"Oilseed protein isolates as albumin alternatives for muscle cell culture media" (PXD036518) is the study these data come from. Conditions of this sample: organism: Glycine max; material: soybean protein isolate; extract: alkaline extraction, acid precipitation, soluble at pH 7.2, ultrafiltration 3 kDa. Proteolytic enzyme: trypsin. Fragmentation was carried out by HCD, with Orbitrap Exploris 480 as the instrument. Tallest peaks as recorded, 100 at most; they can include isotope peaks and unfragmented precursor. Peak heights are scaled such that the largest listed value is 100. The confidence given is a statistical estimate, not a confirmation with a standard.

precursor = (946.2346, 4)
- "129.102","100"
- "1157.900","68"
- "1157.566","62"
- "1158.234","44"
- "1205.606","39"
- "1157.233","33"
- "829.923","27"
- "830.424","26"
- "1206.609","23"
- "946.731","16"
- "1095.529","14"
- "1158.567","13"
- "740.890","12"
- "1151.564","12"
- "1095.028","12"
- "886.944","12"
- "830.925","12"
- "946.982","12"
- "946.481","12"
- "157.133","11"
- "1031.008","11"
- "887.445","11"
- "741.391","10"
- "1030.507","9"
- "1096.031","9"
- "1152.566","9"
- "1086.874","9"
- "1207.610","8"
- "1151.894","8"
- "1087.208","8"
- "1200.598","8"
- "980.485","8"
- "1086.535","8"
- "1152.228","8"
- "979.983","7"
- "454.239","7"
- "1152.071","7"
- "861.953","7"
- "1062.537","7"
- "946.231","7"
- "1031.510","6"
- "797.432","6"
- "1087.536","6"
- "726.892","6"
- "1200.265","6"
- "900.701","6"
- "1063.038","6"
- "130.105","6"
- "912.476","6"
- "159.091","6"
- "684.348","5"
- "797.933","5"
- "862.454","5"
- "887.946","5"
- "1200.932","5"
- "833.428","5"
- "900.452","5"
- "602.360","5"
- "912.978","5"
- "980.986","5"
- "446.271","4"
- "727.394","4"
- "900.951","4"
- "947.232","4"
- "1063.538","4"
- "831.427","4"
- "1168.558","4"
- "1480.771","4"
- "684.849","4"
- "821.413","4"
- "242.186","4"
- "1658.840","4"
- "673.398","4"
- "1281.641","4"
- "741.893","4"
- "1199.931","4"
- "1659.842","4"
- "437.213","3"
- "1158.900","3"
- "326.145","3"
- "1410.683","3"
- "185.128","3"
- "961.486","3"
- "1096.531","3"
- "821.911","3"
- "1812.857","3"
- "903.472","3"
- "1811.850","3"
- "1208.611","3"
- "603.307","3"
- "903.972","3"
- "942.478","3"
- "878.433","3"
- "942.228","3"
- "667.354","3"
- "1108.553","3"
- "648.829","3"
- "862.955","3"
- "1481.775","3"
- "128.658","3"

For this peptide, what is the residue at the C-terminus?
The residue is arginine (R).

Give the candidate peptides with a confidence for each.
ALKPDNRIESEGGLIETWNPNNKPFQC(cam)AGVALSR
Confidence in the match: 99%
Competing matches: -

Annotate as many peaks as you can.
446.271 = y4, 602.360 = y6 +GV, 673.398 = y7 +A, 833.428 = y8 +C(cam), 961.486 = y9 +Q, 1108.553 = y10 +F, 1205.606 = y11 +P, 603.307 = y11(2+), 667.354 = y12(2+) +K, 1658.840 = y15 +PNN, 829.923 = y15(2+), 886.944 = y16(2+) +N, 979.983 = y17(2+) +W, 1030.507 = y18(2+) +T, 1095.028 = y19(2+) +E, 1151.564 = y20(2+) +I, 1086.535 = y29(3+), 1157.233 = y31(3+) +PD, 1199.931 = y32(3+) +K, 185.128 = b2 +AL, 684.348 = b13(2+), 1480.771 = b14 +L, 740.890 = b14(2+), 797.432 = b15(2+) +I, 861.953 = b16(2+) +E, 912.476 = b17(2+) +T, 1062.537 = b19(2+) +WN, 821.413 = y15-NH3(2+), 878.433 = y16-NH3(2+), 903.472 = b17-H2O(2+), 157.133 = a2, 946.231 = p(4+), 242.186 = internal-LK, 326.145 = internal-NPN, 454.239 = internal-PNNK, 159.091 = immonium W, 684.849 = b13(2+) 13C, 741.391 = b14(2+) 13C, 741.893 = b14(2+) 13C2, 797.933 = b15(2+) 13C, 821.911 = y15-NH3(2+) 13C, 830.424 = y15(2+) 13C, 830.925 = y15(2+) 13C2, 831.427 = y15(2+) 13C3, 862.454 = b16(2+) 13C, 862.955 = b16(2+) 13C2, 887.445 = y16(2+) 13C, 887.946 = y16(2+) 13C2, 903.972 = b17-H2O(2+) 13C, 912.978 = b17(2+) 13C, 946.481 = p(4+) 13C, 946.731 = p(4+) 13C2, 946.982 = p(4+) 13C3, 980.485 = y17(2+) 13C, 980.986 = y17(2+) 13C2, 1031.008 = y18(2+) 13C, 1031.510 = y18(2+) 13C2, 1063.038 = b19(2+) 13C, 1063.538 = b19(2+) 13C2, 1086.874 = y29(3+) 13C, 1087.208 = y29(3+) 13C2, 1087.536 = y29(3+) 13C3, 1095.529 = y19(2+) 13C, 1096.031 = y19(2+) 13C2, 1096.531 = y19(2+) 13C3, 1152.071 = y20(2+) 13C, 1152.566 = y20(2+) 13C2, 1157.566 = y31(3+) 13C, 1157.900 = y31(3+) 13C2, 1158.234 = y31(3+) 13C3, 1200.265 = y32(3+) 13C, 1200.598 = y32(3+) 13C2, 1200.932 = y32(3+) 13C3, 1206.609 = y11 13C, 1207.610 = y11 13C2, 1208.611 = y11 13C3, 1481.775 = b14 13C, 1659.842 = y15 13C

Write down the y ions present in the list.
y4, y6, y7, y8, y9, y10, y11, y12, y15, y16, y17, y18, y19, y20, y29, y31 and y32.

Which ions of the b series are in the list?
b2, b13, b14, b15, b16, b17 and b19.

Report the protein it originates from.
Glycinin G1 (GY1, P04776, Glycine max), residues 38 to 71.

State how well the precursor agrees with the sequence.
+2.3 ppm, based on a calculated m/z of 946.2324.